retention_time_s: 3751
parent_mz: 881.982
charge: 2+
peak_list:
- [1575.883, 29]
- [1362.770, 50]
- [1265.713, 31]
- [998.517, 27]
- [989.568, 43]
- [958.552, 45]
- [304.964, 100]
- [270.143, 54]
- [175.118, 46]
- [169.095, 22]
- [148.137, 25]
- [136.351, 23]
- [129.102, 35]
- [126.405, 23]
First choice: APTMPPPLPPVPPQPAR, probability 90%
Molecular formula: C82H131N21O20S
Calculated monoisotopic mass: 1761.9600 Da
Observed mass: 1761.949 Da
Residues whose order the peaks leave open: A1-P2, P6-L8, P9-A16
Annotation: b3 = 270.143, y13 = 1362.770, y1 = 175.118, y9 = 958.552, y12 = 1265.713, b2 = 169.095

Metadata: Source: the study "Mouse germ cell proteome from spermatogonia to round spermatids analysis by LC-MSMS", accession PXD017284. Source species: Mus musculus. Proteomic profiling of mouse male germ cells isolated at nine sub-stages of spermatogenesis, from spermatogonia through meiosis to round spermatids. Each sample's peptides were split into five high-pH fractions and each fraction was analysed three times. Sample conditions: material: male germ cells; fraction: fraction 5. The protease here was trypsin. Fragmentation was carried out by HCD, with Q Exactive HF as the instrument.